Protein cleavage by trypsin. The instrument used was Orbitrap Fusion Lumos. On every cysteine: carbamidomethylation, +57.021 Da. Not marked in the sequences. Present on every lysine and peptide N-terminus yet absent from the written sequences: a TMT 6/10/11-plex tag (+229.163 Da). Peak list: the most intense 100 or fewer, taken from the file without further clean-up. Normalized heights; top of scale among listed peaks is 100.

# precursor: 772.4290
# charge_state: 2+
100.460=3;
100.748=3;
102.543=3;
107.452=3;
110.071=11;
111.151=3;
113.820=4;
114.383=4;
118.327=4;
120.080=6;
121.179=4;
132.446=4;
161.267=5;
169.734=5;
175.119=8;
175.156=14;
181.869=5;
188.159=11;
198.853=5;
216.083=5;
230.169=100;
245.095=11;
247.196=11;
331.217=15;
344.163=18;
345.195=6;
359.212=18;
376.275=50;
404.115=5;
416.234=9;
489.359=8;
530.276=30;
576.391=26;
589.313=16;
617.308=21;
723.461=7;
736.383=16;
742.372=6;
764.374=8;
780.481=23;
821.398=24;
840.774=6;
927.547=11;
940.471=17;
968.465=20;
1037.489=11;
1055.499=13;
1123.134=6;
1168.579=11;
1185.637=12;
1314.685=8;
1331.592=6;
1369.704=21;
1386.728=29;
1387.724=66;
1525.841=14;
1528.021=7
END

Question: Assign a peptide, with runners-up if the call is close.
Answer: EGNSFGFSLK [0.99]

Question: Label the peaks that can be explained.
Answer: Imm-F = 120.080; whole tag = 230.169; a1 = 331.217; b1 = 359.212; y1 = 376.275; b2 = 416.234; y2 = 489.359; b3 = 530.276; y3 = 576.391; a4 = 589.313; b4 = 617.308; y4 = 723.461; a5 = 736.383; b5 = 764.374; y5 = 780.481; b6 = 821.398; y6 = 927.547; a7 = 940.471; b7 = 968.465; b8-H2O = 1037.489; b8 = 1055.499; b9 = 1168.579; y9 = 1185.637

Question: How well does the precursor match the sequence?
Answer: m/z (calc) = 772.4297; error = -0.9 ppm.

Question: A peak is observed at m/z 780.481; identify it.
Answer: That peak, m/z 780.481, is y5: the last 5 residues (GFSLK), charge 1+.

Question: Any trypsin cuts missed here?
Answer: None were missed.

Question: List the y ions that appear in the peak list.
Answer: y1, y2, y3, y4, y5, y6 and y9.